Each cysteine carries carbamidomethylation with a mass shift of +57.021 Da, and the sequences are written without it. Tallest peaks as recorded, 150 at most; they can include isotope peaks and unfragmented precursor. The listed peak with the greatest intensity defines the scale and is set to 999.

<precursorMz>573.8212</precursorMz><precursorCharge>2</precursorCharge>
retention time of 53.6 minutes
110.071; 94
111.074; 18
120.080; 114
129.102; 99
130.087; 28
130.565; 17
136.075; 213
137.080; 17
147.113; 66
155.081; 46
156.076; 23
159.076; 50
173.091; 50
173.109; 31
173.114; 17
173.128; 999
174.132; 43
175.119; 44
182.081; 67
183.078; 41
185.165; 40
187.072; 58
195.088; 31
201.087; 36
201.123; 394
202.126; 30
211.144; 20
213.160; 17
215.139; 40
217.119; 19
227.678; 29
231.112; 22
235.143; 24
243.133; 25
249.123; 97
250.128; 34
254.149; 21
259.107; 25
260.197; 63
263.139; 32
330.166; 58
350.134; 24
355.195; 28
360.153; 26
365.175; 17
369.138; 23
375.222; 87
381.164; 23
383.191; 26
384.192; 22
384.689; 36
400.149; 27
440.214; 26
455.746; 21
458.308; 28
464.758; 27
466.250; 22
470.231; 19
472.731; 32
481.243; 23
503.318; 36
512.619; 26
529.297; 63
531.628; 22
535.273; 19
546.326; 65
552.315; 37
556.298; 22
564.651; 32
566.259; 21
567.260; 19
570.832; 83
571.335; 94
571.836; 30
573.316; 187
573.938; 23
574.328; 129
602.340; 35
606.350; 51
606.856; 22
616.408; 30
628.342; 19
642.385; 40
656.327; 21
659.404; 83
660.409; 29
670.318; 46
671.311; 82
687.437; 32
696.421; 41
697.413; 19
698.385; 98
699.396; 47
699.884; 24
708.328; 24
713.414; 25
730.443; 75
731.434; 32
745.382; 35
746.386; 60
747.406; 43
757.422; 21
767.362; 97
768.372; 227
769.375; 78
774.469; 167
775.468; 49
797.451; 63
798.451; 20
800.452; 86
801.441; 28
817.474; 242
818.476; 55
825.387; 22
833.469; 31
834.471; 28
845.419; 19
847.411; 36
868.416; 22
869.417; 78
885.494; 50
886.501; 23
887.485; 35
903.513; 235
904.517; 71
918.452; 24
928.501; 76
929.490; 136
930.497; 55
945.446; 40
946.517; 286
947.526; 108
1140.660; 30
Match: SLESALK(+43.01)DLK
Reliability: very likely, 90%
Modified residues: carbamylation on K7; Formula: C49H87N13O18; Calculated monoisotopic mass: 1145.6292 Da; Precursor error: -1.2 ppm; Explained intensity: 42%; Bonds covered: 8 of 9; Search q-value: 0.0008; Observed mass: 1145.628 Da; Order not shown by the fragments: S1-L2
Annotation: 129.102 -> y1-H2O; 130.087 -> y1-NH3; 147.113 -> y1; 159.076 -> internal-SA; 173.128 -> a2; 174.132 -> a2 13C; 201.123 -> b2; 202.126 -> b2 13C; 215.139 -> internal-LE-CO; 243.133 -> internal-LE; 260.197 -> y2; 330.166 -> b3; 375.222 -> y3; 464.758 -> y8-H2O++; 529.297 -> y4-NH3; 546.326 -> y4; 642.385 -> y5-NH3; 659.404 -> y5; 660.409 -> y5 13C; 713.414 -> y6-NH3; 730.443 -> y6; 800.452 -> y7-NH3; 817.474 -> y7; 818.476 -> y7 13C; 928.501 -> y8-H2O; 929.490 -> y8-NH3; 930.497 -> y8-NH3 13C; 946.517 -> y8; 947.526 -> y8 13C

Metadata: Species sampled: Homo sapiens. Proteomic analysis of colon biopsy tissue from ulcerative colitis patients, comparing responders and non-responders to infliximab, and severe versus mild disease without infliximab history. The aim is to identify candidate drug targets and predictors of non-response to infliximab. Biopsy ground in liquid nitrogen, TCA/acetone precipitation, urea solubilisation, reduction/alkylation, trypsin digestion; EASY-nLC 1200 nanoflow LC, Orbitrap Exploris 480, label-free. The sample: material: colon biopsy tissue; clinical group: severe ulcerative colitis; treatment: none (no infliximab history). Enzymatic digestion was performed using trypsin. Peptides were fragmented with HCD and the spectra were recorded on Orbitrap Exploris 480.